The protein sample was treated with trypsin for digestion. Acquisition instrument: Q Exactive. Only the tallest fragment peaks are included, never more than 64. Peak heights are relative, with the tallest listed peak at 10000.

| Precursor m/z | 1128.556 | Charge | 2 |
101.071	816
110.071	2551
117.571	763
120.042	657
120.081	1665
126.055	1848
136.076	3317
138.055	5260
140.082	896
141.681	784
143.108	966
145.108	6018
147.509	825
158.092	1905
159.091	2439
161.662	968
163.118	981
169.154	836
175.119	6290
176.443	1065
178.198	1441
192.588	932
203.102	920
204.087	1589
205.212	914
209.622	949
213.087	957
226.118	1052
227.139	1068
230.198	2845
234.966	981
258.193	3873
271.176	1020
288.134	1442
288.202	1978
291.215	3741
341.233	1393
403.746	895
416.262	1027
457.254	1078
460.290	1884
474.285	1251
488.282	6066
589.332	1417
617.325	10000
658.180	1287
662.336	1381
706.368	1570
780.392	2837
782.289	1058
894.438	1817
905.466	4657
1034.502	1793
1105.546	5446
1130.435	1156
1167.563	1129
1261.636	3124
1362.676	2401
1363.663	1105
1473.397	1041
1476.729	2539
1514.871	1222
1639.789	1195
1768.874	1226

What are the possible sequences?
(itraq4)-LTEEYNTGVAEAQMTWLR (99%)

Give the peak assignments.
* 175.119 = y1
* 288.202 = y2
* 474.285 = y3
* 706.368 = y5
* 905.466 = y7
* 1034.502 = y8
* 1105.546 = y9
* 1261.636 = y11
* 1362.676 = y12
* 1476.729 = y13
* 1639.789 = y14
* 258.193 = b1
* 488.282 = b3
* 617.325 = b4
* 780.392 = b5
* 894.438 = b6
* 158.092 = y1-NH3
* 271.176 = y2-NH3
* 457.254 = y3-NH3
* 341.233 = b2-H2O
* 230.198 = a1
* 460.290 = a3
* 589.332 = a4
* 288.134 = TW internal
* 101.071 = imm Q
* 136.076 = imm Y
* 159.091 = imm W
* 145.108 = intact tag

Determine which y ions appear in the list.
y1, y2, y3, y5, y7, y8, y9, y11, y12, y13 and y14.